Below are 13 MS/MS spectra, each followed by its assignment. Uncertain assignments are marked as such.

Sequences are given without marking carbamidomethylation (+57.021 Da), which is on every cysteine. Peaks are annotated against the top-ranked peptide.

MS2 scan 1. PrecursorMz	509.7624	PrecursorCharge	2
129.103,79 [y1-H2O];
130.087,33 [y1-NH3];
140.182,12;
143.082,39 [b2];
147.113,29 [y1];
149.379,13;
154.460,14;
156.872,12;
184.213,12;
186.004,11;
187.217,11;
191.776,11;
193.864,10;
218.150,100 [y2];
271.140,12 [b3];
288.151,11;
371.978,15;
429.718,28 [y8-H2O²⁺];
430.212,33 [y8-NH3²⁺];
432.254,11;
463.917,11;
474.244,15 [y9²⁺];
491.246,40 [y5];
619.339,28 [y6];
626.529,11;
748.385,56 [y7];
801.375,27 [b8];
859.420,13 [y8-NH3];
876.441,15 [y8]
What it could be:
1. AAQEKASDAK (99%)
Elemental formula: C41H71N13O17
Calculated monoisotopic mass: 1017.5091 Da
Specificity: one end was not made by the enzyme

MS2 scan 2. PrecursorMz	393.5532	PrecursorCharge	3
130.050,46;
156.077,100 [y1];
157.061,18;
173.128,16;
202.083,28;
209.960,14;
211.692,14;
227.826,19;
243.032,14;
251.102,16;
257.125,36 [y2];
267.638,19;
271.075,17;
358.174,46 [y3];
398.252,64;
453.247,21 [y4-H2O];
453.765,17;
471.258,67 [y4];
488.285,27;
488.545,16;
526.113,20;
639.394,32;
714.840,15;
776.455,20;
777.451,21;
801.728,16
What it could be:
1. EPIPATVITTH (90%)
Elemental formula: C53H87N13O17
Calculated monoisotopic mass: 1177.6343 Da
Specificity: one end was not made by the enzyme

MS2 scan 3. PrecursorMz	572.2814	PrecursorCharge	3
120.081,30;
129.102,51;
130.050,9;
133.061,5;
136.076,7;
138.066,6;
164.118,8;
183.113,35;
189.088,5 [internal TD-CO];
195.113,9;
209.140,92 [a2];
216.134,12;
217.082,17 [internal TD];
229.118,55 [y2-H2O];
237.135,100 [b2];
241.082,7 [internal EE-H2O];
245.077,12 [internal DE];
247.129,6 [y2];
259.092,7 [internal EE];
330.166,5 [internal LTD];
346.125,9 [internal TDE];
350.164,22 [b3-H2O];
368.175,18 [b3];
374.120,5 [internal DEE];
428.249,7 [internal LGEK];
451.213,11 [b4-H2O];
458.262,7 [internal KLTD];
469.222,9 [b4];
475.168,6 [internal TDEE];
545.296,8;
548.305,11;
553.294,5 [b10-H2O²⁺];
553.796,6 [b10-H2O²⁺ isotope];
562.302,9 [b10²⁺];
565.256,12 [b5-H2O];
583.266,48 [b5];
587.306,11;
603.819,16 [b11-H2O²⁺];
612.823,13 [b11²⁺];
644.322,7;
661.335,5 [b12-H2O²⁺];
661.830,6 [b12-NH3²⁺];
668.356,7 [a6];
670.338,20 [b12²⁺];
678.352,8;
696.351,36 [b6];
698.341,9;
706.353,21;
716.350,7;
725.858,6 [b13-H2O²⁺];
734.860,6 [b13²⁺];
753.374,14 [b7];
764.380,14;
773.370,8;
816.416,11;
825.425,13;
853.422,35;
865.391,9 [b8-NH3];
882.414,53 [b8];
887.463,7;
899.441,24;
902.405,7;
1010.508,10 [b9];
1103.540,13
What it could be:
1. HVMTNLGEKLTDEEV (99%)
Elemental formula: C72H119N19O27S
Calculated monoisotopic mass: 1713.8244 Da
Specificity: one end was not made by the enzyme

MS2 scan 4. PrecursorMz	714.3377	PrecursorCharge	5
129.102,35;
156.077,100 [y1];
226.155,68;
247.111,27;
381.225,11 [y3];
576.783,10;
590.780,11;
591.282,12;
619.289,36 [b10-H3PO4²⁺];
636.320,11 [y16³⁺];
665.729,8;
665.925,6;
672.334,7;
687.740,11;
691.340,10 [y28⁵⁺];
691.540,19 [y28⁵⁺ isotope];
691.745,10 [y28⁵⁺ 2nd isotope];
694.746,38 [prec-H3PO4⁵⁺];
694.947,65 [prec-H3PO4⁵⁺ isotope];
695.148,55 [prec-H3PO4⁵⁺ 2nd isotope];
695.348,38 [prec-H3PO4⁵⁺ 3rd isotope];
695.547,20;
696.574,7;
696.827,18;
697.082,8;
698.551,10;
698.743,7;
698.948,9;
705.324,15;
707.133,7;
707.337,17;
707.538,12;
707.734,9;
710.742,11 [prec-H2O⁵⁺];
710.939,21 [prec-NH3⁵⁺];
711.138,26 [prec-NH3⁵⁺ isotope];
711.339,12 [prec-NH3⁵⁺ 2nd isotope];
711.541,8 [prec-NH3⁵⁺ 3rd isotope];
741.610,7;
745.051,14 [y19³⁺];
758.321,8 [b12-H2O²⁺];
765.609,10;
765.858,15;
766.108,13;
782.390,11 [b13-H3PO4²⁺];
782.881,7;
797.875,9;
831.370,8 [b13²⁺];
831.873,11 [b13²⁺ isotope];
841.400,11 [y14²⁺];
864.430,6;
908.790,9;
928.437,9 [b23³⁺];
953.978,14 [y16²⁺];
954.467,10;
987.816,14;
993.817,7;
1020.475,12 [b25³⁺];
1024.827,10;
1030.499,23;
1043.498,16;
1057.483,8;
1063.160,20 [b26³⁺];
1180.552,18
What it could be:
1. DEWRPAERQS[Phospho]PTKPKDNLRPEGDFEQPKH (65%)

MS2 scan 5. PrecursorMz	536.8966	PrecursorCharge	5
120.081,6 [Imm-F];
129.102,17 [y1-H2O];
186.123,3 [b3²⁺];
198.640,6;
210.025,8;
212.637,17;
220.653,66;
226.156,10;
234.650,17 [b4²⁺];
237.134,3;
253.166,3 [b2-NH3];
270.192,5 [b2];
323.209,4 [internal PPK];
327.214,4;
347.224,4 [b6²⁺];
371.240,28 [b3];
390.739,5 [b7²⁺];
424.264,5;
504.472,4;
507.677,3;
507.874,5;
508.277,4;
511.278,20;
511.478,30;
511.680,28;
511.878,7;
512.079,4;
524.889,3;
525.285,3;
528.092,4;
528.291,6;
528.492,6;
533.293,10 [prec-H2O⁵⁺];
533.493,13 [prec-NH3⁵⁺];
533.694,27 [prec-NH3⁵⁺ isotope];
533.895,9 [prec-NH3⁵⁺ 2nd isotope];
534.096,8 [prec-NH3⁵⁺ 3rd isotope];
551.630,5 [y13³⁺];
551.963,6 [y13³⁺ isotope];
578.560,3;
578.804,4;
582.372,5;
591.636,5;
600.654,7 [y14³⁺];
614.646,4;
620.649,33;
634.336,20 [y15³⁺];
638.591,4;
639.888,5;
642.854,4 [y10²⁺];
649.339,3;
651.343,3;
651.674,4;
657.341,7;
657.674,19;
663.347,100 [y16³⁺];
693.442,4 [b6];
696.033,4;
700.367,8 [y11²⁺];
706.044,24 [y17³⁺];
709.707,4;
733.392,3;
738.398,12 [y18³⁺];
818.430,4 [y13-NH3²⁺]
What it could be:
1. IRTPPKSTFPRDMQRPQNVQRK (90%)
Elemental formula: C115H194N40O32S
Calculated monoisotopic mass: 2679.4504 Da
Specificity: one end was not made by the enzyme

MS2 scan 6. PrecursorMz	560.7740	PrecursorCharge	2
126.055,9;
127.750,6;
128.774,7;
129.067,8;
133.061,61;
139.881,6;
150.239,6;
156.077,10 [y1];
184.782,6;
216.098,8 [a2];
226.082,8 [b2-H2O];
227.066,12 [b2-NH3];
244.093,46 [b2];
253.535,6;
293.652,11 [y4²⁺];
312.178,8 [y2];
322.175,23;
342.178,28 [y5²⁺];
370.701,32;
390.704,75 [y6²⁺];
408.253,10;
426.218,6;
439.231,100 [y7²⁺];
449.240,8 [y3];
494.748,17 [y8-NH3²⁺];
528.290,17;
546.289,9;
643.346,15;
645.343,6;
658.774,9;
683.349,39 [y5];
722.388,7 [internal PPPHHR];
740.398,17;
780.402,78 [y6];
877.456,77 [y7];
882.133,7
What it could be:
1. DQPPPHHRH (99%)
Elemental formula: C48H69N19O13
Calculated monoisotopic mass: 1119.5322 Da
Specificity: one end was not made by the enzyme

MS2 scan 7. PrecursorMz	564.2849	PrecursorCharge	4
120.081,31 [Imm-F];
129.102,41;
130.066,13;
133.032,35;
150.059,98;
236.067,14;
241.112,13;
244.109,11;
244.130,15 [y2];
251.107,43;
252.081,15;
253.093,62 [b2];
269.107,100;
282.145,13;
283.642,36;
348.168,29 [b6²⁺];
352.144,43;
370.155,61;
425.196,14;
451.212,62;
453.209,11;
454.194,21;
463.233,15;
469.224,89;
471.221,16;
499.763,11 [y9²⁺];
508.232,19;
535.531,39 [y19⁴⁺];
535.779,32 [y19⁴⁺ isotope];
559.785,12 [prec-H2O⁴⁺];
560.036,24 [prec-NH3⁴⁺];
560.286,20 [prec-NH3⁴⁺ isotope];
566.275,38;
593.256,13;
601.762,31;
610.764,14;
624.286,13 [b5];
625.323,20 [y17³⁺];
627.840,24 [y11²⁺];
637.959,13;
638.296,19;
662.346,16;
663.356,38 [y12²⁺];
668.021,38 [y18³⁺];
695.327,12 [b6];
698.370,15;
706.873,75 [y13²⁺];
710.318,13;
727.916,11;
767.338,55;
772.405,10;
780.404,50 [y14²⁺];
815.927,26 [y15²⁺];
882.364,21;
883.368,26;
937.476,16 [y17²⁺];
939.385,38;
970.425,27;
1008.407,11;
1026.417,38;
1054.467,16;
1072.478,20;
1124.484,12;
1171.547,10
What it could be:
1. DHKGWAFSAKQAGGRRQEPQ (90%)
Elemental formula: C97H148N34O29
Calculated monoisotopic mass: 2253.1151 Da
Specificity: one end was not made by the enzyme

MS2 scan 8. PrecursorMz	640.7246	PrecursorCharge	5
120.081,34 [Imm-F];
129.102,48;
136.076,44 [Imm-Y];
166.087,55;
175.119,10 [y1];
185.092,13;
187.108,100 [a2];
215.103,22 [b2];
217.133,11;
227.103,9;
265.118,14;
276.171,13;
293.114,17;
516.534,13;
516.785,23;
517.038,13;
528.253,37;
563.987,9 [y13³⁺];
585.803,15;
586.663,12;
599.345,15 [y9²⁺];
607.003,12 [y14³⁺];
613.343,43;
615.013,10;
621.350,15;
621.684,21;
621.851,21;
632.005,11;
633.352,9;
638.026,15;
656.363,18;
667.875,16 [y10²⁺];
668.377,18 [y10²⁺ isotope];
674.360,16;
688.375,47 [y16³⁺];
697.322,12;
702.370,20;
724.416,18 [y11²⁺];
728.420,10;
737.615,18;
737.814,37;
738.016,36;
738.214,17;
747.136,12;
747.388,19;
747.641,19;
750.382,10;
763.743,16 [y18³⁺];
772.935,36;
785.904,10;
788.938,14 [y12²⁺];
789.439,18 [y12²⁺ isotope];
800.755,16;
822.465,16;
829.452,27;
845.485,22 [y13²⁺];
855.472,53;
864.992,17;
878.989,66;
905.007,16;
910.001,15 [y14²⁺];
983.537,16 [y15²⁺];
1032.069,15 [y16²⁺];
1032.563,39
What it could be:
1. DVYEFKEPEPFELELHDEKKKRTHR (90%)
Elemental formula: C144H219N39O44
Calculated monoisotopic mass: 3198.6098 Da
Specificity: one end was not made by the enzyme

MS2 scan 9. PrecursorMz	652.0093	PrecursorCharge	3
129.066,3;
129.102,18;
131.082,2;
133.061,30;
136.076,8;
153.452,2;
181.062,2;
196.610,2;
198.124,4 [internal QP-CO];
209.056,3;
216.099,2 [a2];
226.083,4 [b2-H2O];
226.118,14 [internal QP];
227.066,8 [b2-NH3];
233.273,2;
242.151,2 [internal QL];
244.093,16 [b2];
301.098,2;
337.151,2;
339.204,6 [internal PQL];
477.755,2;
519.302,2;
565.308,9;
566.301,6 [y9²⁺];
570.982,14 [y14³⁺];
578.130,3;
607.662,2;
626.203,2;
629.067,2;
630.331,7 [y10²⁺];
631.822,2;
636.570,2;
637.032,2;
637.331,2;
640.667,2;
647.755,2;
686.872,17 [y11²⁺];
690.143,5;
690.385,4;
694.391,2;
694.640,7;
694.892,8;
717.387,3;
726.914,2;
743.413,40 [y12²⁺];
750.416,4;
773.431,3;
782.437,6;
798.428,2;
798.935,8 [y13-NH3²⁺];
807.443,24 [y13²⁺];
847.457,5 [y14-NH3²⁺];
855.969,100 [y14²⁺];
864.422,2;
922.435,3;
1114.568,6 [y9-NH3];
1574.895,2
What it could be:
1. DQPQLLQPNARREELF (90%)
Elemental formula: C85H136N26O27
Calculated monoisotopic mass: 1953.0068 Da
Specificity: one end was not made by the enzyme

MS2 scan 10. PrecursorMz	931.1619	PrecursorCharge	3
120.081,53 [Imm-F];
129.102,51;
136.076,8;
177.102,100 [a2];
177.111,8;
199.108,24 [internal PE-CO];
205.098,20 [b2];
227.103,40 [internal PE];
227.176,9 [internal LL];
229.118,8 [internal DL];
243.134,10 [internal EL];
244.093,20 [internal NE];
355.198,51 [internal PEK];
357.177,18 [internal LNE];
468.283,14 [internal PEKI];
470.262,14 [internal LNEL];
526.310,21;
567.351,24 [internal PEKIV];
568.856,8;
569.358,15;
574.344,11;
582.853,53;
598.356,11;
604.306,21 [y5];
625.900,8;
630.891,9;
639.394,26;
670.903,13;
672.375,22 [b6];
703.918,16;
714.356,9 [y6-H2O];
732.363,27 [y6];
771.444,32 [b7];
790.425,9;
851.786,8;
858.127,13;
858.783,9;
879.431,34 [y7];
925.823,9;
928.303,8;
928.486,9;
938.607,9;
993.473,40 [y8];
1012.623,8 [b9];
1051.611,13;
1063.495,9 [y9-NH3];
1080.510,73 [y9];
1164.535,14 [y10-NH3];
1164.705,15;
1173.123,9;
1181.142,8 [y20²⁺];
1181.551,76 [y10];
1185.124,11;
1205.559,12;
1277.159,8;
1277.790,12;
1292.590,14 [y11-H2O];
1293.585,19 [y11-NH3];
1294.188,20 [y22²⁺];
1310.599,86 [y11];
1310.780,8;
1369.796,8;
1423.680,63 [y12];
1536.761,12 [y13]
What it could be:
1. GFPEKIVKLNELLETSNFQNRDLS (99%)
Elemental formula: C124H199N33O40
Calculated monoisotopic mass: 2790.4552 Da
Specificity: one end was not made by the enzyme

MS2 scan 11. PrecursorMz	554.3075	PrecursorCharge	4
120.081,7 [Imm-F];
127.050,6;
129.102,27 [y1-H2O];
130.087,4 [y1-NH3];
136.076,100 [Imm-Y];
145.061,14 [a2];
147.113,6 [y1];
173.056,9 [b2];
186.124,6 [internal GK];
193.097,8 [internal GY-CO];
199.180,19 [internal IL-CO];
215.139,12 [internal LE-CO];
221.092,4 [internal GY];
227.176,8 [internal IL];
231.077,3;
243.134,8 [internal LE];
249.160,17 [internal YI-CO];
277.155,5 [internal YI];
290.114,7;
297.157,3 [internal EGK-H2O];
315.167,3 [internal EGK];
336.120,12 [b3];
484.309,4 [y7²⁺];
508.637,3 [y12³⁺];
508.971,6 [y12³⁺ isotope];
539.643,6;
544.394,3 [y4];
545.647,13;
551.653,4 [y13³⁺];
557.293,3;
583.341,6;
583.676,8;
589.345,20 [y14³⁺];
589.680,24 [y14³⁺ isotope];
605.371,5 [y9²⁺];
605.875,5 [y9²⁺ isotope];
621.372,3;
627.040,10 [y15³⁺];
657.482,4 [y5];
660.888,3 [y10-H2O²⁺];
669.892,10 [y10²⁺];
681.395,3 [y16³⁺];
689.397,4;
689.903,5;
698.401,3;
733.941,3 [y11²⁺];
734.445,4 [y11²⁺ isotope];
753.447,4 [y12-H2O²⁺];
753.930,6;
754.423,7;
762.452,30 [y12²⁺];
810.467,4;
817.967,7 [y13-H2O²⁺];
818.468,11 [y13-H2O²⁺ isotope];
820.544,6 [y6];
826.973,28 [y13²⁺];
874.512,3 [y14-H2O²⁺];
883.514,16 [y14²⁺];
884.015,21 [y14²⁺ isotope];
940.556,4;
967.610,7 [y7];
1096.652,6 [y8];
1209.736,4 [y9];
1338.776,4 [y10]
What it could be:
1. DGYILEGKELEFYLRKIK (99%)
Elemental formula: C104H164N24O29
Calculated monoisotopic mass: 2213.2096 Da
Specificity: one end was not made by the enzyme

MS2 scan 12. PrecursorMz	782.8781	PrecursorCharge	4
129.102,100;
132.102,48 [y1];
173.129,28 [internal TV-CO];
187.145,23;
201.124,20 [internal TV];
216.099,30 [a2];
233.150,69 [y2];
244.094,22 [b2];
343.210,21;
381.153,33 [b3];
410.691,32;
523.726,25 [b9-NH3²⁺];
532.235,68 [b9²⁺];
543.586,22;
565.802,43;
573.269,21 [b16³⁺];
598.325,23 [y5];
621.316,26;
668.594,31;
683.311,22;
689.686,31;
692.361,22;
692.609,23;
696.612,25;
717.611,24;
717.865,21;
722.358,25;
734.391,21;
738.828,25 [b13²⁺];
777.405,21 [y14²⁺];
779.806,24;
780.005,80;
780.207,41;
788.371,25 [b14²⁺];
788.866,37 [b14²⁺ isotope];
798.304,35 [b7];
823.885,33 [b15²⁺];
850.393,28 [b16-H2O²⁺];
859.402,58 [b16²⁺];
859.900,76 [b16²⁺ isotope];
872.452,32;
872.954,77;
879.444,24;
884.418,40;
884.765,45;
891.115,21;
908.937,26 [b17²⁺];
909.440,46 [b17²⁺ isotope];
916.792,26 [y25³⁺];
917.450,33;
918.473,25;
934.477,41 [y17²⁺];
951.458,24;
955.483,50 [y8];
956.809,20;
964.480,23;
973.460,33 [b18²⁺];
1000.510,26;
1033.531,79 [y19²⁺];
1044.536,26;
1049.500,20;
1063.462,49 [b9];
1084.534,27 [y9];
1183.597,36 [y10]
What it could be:
1. DQHTNSDHKPTNTVAAVEVEN[Deamidated]NKHVETL (50%)
2. DQHTNSDHKPTNTVAAVEVENN[Deamidated]KHVETL (50%)
Same sequence; the site is what is uncertain.

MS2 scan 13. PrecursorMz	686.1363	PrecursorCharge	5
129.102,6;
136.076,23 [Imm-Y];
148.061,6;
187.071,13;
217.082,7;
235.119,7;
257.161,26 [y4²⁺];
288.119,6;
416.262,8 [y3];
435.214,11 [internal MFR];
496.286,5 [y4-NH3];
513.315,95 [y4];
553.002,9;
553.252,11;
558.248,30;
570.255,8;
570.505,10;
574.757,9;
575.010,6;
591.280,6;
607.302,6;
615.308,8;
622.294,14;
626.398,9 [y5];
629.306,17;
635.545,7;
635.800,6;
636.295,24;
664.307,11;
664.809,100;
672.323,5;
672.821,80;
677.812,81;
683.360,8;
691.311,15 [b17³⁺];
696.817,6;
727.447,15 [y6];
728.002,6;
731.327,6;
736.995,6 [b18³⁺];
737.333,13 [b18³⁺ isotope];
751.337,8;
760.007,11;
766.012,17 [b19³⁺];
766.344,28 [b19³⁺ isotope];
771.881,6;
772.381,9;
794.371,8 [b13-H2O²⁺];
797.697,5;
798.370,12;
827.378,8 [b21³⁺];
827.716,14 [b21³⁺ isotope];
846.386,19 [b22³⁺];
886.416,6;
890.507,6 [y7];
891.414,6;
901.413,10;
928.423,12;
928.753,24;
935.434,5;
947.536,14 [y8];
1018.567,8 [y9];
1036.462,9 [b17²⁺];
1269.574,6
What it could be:
1. DMFRKNEEVYGVHSTYDHSLAGYTLPLQR (90%)
Elemental formula: C152H228N42O47S
Calculated monoisotopic mass: 3425.6463 Da
Specificity: one end was not made by the enzyme

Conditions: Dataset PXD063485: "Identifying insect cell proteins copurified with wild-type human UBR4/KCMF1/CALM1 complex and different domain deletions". The analysed material came from Trichoplusia ni. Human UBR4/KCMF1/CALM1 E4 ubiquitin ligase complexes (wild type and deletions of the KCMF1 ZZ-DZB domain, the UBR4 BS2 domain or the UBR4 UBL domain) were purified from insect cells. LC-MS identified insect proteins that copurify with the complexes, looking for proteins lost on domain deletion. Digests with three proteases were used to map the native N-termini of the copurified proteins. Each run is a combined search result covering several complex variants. Conditions of this sample: strain: High Five cells; material: purified recombinant human UBR4/KCMF1/CALM1 complex with copurified insect proteins; extract: HisTrap affinity and size-exclusion purification. Digestion was done with Asp-N. Acquisition details: instrument Orbitrap Exploris 480, fragmentation HCD.